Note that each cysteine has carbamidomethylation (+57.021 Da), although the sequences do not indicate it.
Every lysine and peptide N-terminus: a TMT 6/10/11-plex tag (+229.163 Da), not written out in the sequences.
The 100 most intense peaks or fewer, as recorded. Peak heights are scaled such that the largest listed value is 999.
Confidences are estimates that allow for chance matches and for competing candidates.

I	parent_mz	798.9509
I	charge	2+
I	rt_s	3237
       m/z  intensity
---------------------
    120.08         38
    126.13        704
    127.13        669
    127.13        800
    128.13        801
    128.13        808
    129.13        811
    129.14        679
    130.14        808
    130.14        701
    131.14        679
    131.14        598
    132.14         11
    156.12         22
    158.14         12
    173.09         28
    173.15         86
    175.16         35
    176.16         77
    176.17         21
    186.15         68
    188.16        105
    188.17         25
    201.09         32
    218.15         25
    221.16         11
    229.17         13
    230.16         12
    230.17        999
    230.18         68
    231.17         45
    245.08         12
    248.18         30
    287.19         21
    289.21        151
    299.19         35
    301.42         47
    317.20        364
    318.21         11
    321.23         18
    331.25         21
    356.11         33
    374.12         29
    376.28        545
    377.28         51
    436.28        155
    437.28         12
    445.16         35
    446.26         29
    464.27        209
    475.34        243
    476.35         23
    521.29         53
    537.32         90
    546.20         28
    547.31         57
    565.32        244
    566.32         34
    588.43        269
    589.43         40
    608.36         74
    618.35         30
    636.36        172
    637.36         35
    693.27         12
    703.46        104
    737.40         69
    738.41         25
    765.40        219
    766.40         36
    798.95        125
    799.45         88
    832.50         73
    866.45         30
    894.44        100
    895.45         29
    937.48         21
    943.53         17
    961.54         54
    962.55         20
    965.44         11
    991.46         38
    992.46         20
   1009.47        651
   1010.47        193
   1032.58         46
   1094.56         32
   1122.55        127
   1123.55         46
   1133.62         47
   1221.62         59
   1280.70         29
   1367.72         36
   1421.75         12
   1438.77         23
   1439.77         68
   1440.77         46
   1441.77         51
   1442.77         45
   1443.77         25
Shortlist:
#1 SFTAEEDIVK [confident, 99%]
Mods: only the fixed ones | Chemical formula: C66[13C]8H119N13[15N]2O23 | Calculated mass: 1595.8812 Da | Mass error: +3.8 ppm | Protein match: AP-3 complex subunit beta-2 (Ap3b2, Q9JME5) | Protein's organism: Mus musculus | Observed mass: 1595.887 Da | Residues whose order the peaks leave open: none
Peak labels: [(376.28, "y_1+"), (475.34, "y_2+"), (588.43, "y_3+"), (703.46, "y_4+"), (832.50, "y_5+"), (961.54, "y_6+"), (1032.58, "y_7+"), (1133.62, "y_8+"), (1280.70, "y_9+"), (317.20, "b_1+"), (464.27, "b_2+"), (565.32, "b_3+"), (636.36, "b_4+"), (765.40, "b_5+"), (894.44, "b_6+"), (1009.47, "b_7+"), (1122.55, "b_8+"), (1221.62, "b_9+"), (943.53, "y_6-H2O+"), (446.26, "b_2-H2O+"), (547.31, "b_3-H2O+"), (618.35, "b_4-H2O+"), (991.46, "b_7-H2O+"), (289.21, "a_1+"), (436.28, "a_2+"), (537.32, "a_3+"), (608.36, "a_4+"), (737.40, "a_5+"), (866.45, "a_6+"), (1094.56, "a_8+"), (798.95, "precursor++"), (173.09, "int TA"), (201.09, "int AE"), (245.08, "int ED"), (356.11, "int EED-H2O"), (374.12, "int EED"), (445.16, "int AEED"), (120.08, "imm F"), (230.17, "intact tag"), (126.13, "tag reporter"), (127.13, "tag reporter"), (127.13, "tag reporter"), (128.13, "tag reporter"), (128.13, "tag reporter"), (129.13, "tag reporter"), (129.14, "tag reporter"), (130.14, "tag reporter"), (130.14, "tag reporter"), (131.14, "tag reporter"), (131.14, "tag reporter"), (132.14, "tag reporter isotope"), (231.17, "intact tag isotope"), (318.21, "b_1+ isotope"), (377.28, "y_1+ isotope"), (437.28, "a_2+ isotope"), (476.35, "y_2+ isotope"), (566.32, "b_3+ isotope"), (589.43, "y_3+ isotope"), (637.36, "b_4+ isotope"), (738.41, "a_5+ isotope"), (766.40, "b_5+ isotope"), (799.45, "precursor++ isotope"), (895.45, "b_6+ isotope"), (962.55, "y_6+ isotope"), (992.46, "b_7-H2O+ isotope"), (1010.47, "b_7+ isotope"), (1123.55, "b_8+ isotope")]

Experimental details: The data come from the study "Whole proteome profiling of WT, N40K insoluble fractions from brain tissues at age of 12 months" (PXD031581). This sample is of Mus musculus origin. Insoluble proteome of hippocampus from 12-month-old wild-type and N40K transgenic mice (splicing-related Alzheimer's disease model) was profiled to find protein changes in insoluble fractions. Samples were TMT-multiplexed and fractionated by basic pH reverse-phase chromatography before LC-MS/MS. Sample conditions: run type: fraction series; material: hippocampus; time: 12 months of age; extract: RIPA-insoluble fraction (8 M urea, 2% SDS); tmt mix: wild type and N40K transgenic; fraction: 34. Proteins were digested with trypsin. Run on Q Exactive HF, fragmented with HCD.